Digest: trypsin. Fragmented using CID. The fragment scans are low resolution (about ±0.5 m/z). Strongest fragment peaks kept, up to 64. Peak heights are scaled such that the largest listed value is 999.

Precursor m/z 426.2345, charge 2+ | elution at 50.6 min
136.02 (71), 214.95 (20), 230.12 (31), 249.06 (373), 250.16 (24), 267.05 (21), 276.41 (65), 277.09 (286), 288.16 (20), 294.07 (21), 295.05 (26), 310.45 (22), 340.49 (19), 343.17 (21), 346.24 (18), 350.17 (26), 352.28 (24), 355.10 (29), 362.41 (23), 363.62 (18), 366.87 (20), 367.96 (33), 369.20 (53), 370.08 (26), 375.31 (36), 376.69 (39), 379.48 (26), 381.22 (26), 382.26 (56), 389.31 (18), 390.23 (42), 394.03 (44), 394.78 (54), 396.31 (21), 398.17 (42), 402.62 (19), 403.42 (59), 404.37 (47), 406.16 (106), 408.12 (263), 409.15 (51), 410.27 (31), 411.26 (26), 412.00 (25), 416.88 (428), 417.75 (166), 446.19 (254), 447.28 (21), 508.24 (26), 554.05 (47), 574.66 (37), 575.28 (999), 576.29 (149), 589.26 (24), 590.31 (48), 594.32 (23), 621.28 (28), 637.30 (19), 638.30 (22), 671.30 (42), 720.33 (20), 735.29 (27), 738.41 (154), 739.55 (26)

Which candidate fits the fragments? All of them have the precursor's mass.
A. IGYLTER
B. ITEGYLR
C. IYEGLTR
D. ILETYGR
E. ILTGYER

C, that is, IYEGLTR.

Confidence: 98%
Fragment assignments: 389.31 [y3] | 446.19 [y4] | 575.28 [y5] | 738.41 [y6] | 277.09 [b2] | 406.16 [b3] | 576.29 [b5] | 720.33 [y6-H2O] | 249.06 [a2] | 416.88 [parent-H2O++] | 136.02 [imm(Y)] | 447.28 [y4 isotope] | 739.55 [y6 isotope]